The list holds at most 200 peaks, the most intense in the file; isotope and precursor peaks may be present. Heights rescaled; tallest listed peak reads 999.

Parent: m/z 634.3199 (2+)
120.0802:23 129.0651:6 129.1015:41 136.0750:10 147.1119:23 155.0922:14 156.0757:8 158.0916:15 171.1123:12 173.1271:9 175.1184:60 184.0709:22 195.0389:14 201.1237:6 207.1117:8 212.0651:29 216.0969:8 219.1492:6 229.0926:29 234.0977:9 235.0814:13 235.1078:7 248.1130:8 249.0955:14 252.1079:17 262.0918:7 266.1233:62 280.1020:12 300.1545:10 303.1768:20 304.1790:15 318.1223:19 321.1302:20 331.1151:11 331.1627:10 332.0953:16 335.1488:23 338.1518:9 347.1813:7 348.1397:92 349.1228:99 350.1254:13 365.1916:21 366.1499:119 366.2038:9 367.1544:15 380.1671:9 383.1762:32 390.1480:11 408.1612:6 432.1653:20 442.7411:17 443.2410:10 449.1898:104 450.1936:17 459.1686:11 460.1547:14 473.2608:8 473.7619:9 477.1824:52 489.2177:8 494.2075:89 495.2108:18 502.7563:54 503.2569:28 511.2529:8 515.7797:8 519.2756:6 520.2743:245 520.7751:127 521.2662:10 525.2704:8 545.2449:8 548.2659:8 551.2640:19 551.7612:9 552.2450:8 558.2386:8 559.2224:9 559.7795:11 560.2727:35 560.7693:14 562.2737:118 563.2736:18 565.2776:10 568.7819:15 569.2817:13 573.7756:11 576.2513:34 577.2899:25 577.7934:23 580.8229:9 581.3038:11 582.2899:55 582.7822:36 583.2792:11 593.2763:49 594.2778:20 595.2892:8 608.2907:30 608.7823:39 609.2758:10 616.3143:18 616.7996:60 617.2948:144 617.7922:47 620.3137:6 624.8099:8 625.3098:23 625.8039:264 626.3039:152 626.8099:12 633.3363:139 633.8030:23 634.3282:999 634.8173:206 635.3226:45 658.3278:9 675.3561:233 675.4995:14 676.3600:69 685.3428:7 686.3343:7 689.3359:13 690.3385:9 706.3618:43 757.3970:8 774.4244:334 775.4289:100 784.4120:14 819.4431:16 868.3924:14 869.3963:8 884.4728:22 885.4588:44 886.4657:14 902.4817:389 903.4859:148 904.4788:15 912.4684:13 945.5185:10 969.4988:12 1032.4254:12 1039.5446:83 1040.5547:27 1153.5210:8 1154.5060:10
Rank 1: NNHQVLINC(cam)R
Chance of being right: 99%
PTMs: carbamidomethylation on C9
Chemical formula: C51H86N20O16S
Theoretical neutral mass: 1266.6251 Da
Share of listed intensity explained: 56%
Bonds covered: 9 of 9
Observed mass: 1266.625 Da
Residues the ladder does not order: none
Ion assignments:
175.12 → y1
335.15 → y2
449.19 → y3
562.27 → y4
675.36 → y5
774.42 → y6
902.48 → y7
1039.54 → y8
520.27 → y8²⁺
577.29 → y9²⁺
229.09 → b2
366.15 → b3
494.21 → b4
593.28 → b5
706.36 → b6
819.44 → b7
158.09 → y1-NH3
318.12 → y2-NH3
432.17 → y3-NH3
545.24 → y4-NH3
658.33 → y5-NH3
757.40 → y6-NH3
885.46 → y7-NH3
568.78 → y9-NH3²⁺
212.07 → b2-NH3
348.14 → b3-H2O
349.12 → b3-NH3
477.18 → b4-NH3
576.25 → b5-NH3
689.34 → b6-NH3
338.15 → a3
565.28 → a5
625.31 → prec-H2O²⁺
625.80 → prec-NH3²⁺
252.11 → int(NH)
266.12 → int(HQ)
365.19 → int(HQV)
380.17 → int(NHQ)
350.13 → b3-NH3+i
367.15 → b3+i
450.19 → y3+i
495.21 → b4+i
520.78 → y8²⁺+i
563.27 → y4+i
569.28 → y9-NH3²⁺+i
577.79 → y9²⁺+i
594.28 → b5+i
626.30 → prec-NH3²⁺+i
626.81 → prec-NH3²⁺+2i
676.36 → y5+i
690.34 → b6-NH3+i
775.43 → y6+i
886.47 → y7-NH3+i
903.49 → y7+i
1040.55 → y8+i

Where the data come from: The sample was obtained from Caenorhabditis elegans. Peptides were produced with trypsin as the protease. These are HCD spectra acquired on Orbitrap Exploris 480.